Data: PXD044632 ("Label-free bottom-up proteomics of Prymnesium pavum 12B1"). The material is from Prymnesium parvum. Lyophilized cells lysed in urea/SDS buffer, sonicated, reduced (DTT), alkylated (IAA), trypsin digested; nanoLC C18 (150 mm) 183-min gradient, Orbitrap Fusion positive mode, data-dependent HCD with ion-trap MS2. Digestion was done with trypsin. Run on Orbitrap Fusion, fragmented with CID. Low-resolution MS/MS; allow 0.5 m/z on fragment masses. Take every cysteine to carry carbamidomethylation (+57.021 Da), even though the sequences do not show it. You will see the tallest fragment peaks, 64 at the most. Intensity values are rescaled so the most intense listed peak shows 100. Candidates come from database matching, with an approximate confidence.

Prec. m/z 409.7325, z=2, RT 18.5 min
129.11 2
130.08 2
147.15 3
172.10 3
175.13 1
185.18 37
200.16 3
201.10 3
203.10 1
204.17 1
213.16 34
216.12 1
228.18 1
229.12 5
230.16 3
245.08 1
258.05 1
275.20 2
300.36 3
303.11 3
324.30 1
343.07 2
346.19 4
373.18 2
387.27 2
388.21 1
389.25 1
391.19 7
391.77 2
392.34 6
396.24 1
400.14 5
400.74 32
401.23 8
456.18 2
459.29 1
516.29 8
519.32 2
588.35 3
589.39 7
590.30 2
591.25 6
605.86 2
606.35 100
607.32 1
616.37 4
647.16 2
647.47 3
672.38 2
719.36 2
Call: VISSEVGK, probability 99%
PTMs: none
Molecular formula: C35H63N9O13
Calculated mass: 817.4545 Da
Bond coverage: 5 of 7
From protein: Uncharacterized protein (AB1Y20_007970, A0AB34IV91)
Residues: 138-145
Annotation: 147.15: y1+; 185.18: a2+; 213.16: b2+; 300.36: b3+; 303.11: y3+; 400.74: precursor-H2O++; 516.29: b5+; 519.32: y5+; 588.35: y6-H2O+; 589.39: y6-NH3+; 590.30: y6-NH3+ isotope; 606.35: y6+; 607.32: y6+ isotope; 719.36: y7+